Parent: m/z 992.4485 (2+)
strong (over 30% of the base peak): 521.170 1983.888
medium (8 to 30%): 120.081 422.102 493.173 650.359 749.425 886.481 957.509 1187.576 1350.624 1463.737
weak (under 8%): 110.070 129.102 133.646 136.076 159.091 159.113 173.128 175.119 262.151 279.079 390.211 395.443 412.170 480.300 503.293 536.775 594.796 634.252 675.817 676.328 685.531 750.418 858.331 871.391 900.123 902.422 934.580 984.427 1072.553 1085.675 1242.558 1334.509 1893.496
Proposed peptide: C[Pyro-carbamidomethyl]YDVLYDDAHVFLQSR - leaning
Measured neutral mass: 1982.882 Da
Ions assigned: 1983.888 [parent], 521.170 [b4], 650.359 [y5], 1350.624 [y11], 1463.737 [y12], 493.173 [a4], 1187.576 [y10], 422.102 [b3], 886.481 [y7], 957.509 [y8], 749.425 [y6], 120.081 [immonium F], 634.252 [b5], 262.151 [y2], 503.293 [y4], 1334.509 [b11], 675.817 [y11²⁺], 110.070 [immonium H], 136.076 [immonium Y], 279.079 [a2], 1072.553 [y9], 390.211 [y3], 536.775 [y9²⁺], 175.119 [y1]

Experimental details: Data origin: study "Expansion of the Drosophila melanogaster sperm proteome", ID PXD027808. Source organism: Drosophila melanogaster. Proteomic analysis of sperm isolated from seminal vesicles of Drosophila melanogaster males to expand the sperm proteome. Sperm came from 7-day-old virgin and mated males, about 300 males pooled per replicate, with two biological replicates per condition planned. Protein digestion was performed with trypsin. These spectra were measured on Q Exactive.